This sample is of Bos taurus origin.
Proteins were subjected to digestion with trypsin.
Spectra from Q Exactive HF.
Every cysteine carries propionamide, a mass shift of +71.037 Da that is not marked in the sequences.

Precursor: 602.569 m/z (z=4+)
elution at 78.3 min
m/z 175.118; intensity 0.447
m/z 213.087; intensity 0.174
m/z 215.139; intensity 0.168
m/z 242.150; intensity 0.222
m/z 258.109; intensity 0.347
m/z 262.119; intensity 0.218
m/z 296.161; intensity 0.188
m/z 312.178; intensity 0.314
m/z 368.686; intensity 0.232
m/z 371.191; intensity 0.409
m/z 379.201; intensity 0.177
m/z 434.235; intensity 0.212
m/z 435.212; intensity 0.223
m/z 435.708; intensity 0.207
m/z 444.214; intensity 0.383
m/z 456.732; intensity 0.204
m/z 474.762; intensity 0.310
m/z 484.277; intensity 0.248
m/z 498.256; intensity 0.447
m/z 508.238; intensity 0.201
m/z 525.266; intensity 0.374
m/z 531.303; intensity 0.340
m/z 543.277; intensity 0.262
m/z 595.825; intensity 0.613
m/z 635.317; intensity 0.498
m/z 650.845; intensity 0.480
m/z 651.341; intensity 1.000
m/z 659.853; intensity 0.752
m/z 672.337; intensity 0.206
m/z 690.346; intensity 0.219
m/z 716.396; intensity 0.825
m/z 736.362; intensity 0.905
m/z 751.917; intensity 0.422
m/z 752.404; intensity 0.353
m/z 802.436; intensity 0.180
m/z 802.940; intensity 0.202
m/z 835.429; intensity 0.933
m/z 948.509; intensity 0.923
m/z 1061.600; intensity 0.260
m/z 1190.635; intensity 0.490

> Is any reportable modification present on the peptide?
Modifications to report: none.

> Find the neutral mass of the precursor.
First m/z − 1.00728, then × 4: 2406.247 Da.

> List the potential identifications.
QALTEFNTAIQEIIVTHWHR, 99%

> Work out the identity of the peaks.
175.118 [y1] | 215.139 [int(LT)] | 242.150 [int(IQ)] | 258.109 [int(QE)] | 262.119 [int(FN)] | 296.161 [b3-17] | 312.178 [y2] | 368.686 [y5^2] | 371.191 [int(IQE)] | 474.762 [y7^2] | 484.277 [int(IQEI)] | 498.256 [y3] | 525.266 [b5-18] | 531.303 [y8^2] | 543.277 [b5] | 595.825 [y9^2] | 635.317 [y4] | 650.845 [y10-18^2] | 651.341 [y10-17^2] | 659.853 [y10^2] | 672.337 [b6-18] | 690.346 [b6] | 716.396 [y11^2] | 736.362 [y5] | 751.917 [y12^2] | 802.436 [y13^2] | 802.940 [y13^2 isotope] | 835.429 [y6] | 948.509 [y7] | 1061.600 [y8] | 1190.635 [y9]